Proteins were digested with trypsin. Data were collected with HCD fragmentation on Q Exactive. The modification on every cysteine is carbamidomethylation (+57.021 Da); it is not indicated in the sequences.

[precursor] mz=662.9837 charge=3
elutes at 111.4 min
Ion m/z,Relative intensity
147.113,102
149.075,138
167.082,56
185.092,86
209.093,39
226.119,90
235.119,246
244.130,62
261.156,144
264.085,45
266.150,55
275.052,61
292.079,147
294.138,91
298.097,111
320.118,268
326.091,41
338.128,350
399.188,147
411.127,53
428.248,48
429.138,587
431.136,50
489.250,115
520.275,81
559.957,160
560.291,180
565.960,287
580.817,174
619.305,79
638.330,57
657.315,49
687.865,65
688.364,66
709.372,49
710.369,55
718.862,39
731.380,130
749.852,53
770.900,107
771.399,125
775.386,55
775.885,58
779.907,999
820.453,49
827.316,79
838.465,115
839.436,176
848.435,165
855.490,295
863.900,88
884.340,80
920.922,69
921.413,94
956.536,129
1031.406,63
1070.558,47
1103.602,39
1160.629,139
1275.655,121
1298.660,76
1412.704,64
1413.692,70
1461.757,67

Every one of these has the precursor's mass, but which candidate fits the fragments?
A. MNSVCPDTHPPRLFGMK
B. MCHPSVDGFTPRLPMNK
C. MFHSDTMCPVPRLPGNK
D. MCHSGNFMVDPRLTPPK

Chosen: B (MCHPSVDGFTPRLPMNK). b and y ions that find a matching peak: 3 for A, 24 for B, 4 for C and 6 for D.

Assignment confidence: secure, 99%
What each peak is: y1 147.11, PS-H2O internal 167.08, PS internal 185.09, HP internal 235.12, y2-NH3 244.13, y2 261.16, a2 264.09, b2 292.08, CH internal 298.10, PSVD internal 399.19, b3-H2O 411.13, y7(2+) 428.25, b3 429.14, y4 489.25, y14(3+) 520.28, y15(3+) 565.96, y10(2+) 580.82, y16(3+) 619.31, y11(2+) 638.33, prec-NH3(3+) 657.32, y12(2+) 687.87, y12(2+) iso1 688.36, y13(2+) 731.38, b13(2+) 749.85, y14-H2O(2+) 770.90, y14-NH3(2+) 771.40, y14(2+) 779.91, b7 827.32, y7-NH3 838.47, y15-H2O(2+) 839.44, y15(2+) 848.44, y7 855.49, b15(2+) 863.90, b8 884.34, b16(2+) 920.92, y8 956.54, b9 1031.41, y9 1103.60, y10 1160.63, y11 1275.66, y13 1461.76